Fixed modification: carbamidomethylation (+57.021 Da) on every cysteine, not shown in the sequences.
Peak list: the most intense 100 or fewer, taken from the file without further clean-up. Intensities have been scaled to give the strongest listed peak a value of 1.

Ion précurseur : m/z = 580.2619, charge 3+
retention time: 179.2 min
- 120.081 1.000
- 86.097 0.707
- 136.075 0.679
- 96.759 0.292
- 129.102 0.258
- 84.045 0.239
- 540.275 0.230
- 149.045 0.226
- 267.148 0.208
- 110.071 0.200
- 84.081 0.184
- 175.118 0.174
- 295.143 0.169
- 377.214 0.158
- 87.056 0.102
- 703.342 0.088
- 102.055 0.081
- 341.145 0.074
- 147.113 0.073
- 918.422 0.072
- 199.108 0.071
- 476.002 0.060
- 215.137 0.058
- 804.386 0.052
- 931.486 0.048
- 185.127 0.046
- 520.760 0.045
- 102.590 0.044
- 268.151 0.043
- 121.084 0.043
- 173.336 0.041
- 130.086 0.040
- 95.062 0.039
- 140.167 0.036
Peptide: FFADNPENTYYTTR
Confidence: 99%
Monoisotopic mass: 1737.7635 Da
Order taken from the database: A3-E7
Explained peaks:
- 120.081: F immonium
- 136.075: Y immonium
- 84.045: E-H2O immonium
- 540.275: y4
- 267.148: a2
- 175.118: y1
- 295.143: b2
- 377.214: y3
- 87.056: N immonium
- 703.342: y5
- 102.055: E immonium
- 341.145: internal-NPE
- 918.422: y7
- 804.386: y6
- 268.151: a2 iso1
- 121.084: F immonium iso1

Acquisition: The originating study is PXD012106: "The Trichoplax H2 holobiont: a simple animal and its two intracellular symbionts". The sample was taken from Trichoplax sp. H2. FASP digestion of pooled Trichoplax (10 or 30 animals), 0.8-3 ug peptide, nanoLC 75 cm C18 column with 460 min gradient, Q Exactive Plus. Proteins were cut into peptides with trypsin. MS/MS fragmentation: HCD.